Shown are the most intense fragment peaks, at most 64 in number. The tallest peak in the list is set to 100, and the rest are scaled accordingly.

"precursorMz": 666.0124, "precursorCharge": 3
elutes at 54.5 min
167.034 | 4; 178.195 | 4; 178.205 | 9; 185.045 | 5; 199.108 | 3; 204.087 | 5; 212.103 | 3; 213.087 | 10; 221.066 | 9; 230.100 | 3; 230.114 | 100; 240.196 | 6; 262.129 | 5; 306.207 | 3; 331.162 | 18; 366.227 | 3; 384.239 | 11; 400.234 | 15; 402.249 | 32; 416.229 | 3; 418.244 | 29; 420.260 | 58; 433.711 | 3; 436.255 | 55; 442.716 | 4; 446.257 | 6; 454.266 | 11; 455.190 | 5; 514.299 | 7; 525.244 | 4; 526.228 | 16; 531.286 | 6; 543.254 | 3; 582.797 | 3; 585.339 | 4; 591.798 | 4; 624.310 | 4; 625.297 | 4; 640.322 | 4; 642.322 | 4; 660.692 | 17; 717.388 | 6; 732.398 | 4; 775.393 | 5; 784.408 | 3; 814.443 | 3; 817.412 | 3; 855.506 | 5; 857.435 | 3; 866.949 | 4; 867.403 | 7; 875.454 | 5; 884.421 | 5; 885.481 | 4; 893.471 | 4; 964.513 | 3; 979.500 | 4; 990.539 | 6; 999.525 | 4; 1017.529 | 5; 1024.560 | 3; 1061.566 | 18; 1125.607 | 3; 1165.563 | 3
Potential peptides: {"QTQNAVGNALNAAKNAVTPN": 0.90}
PTMs: none; Calculated mass: 1995.0134 Da; Bond coverage: 8 of 19; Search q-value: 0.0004; Protein: Uncharacterized protein (LOC112290713, A9S6V7); Location: 119-138; Protein's organism: Physcomitrium patens; Measured neutral mass: 1995.015 Da
Peaks accounted for:
  212.103 b2-H2O
  213.087 b2-NH3
  230.114 b2
  331.162 y3
  455.190 b4-NH3
  525.244 b5-H2O
  526.228 b5-NH3
  543.254 b5
  624.310 b6-H2O
  625.297 b6-NH3
  642.322 b6
  775.393 b16-NH3++
  814.443 y8
  867.403 b9-NH3
  875.454 b18-NH3++
  884.421 b9
  885.481 y9
  979.500 b10-H2O
  999.525 y10
  1165.563 b12-NH3

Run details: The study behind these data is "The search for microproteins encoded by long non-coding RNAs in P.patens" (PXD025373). The biological source of the sample is Physcomitrium patens. Endogenous peptide extraction as described previously; LC-MS/MS on a Q Exactive HF. Experimental condition: material: gametophore; extract: endogenous peptides. Was there a digestion step? No, the peptides were measured without protease treatment. Instrument and fragmentation method: Q Exactive HF, HCD.